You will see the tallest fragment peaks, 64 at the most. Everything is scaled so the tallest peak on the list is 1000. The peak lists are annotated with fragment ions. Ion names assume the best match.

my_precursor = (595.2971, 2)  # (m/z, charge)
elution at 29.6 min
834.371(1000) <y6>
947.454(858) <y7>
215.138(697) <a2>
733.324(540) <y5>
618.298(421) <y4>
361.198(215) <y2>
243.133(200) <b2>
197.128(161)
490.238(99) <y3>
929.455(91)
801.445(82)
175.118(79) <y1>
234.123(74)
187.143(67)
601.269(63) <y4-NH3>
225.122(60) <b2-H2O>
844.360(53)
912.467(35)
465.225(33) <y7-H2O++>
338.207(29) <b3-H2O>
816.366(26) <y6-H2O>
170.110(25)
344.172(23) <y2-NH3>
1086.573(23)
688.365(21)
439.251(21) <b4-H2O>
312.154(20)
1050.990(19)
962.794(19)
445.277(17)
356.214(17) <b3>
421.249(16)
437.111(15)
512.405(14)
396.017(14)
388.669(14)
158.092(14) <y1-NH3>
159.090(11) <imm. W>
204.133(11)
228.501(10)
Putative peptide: EILTDQEWR (very strong)
Mods: none
Molecular formula: C52H80N14O18
Theoretical neutral mass: 1188.5775 Da
Explained intensity: 85%
Bonds covered: 7 of 8
Source protein: Chaperone DnaJ-domain superfamily protein (At5g22080, Q9C580)
Precursor neutral mass: 1188.580 Da

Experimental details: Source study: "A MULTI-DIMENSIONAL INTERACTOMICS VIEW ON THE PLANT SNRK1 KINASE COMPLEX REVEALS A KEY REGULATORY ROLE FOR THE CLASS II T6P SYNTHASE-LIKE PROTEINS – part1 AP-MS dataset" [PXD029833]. Sample source (organism): Arabidopsis thaliana. The protease used was trypsin.